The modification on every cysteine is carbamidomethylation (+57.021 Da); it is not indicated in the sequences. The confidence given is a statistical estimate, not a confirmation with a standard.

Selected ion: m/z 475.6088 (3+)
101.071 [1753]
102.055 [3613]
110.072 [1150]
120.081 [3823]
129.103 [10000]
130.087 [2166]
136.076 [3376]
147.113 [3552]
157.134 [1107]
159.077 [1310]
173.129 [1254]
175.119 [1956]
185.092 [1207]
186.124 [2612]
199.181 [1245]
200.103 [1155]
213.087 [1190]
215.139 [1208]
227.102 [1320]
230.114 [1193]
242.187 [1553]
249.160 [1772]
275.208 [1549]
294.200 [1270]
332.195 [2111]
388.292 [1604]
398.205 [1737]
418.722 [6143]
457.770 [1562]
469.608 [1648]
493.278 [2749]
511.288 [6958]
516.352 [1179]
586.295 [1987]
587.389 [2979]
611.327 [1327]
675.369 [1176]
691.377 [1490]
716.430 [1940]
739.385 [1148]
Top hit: (-17.03)-QTGKLPTEAQLKK
Reliability: 99%
Formula: C63H109N17O20
Calculated mass: 1423.8035 Da
Share of listed intensity explained: 56%
Backbone bonds with an ion: 9 of 12
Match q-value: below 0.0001
Protein match: Geranylgeranyl diphosphate reductase, chloroplastic (GGR, D7FRX5)
Protein positions: 364-376
Observed mass: 1423.805 Da
Residues the ladder does not order: Q1-T2, G3-K4, P6-T7
Interpreted peaks:
101.071 [1753] [imm. Q]
102.055 [3613] [imm. E]
110.072 [1150] [?]
120.081 [3823] [?]
129.103 [10000] [y1-H2O]
130.087 [2166] [y1-NH3]
136.076 [3376] [?]
147.113 [3552] [y1]
157.134 [1107] [?]
159.077 [1310] [?]
173.129 [1254] [?]
175.119 [1956] [?]
185.092 [1207] [a2]
186.124 [2612] [?]
199.181 [1245] [?]
200.103 [1155] [?]
213.087 [1190] [b2]
215.139 [1208] [?]
227.102 [1320] [?]
230.114 [1193] [?]
242.187 [1553] [?]
249.160 [1772] [?]
275.208 [1549] [y2]
294.200 [1270] [y5(2+)]
332.195 [2111] [?]
388.292 [1604] [y3]
398.205 [1737] [b4]
418.722 [6143] [?]
457.770 [1562] [y8(2+)]
469.608 [1648] [precursor-H2O(3+)]
493.278 [2749] [b5-H2O]
511.288 [6958] [b5]
516.352 [1179] [y4]
586.295 [1987] [?]
587.389 [2979] [y5]
611.327 [1327] [?]
675.369 [1176] [?]
691.377 [1490] [b7-H2O]
716.430 [1940] [y6]
739.385 [1148] [?]

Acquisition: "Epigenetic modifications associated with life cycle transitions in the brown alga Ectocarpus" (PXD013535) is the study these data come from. Source species: Ectocarpus siliculosus. Digestion: trypsin. Instrument = Q Exactive HF-X; fragmentation = HCD.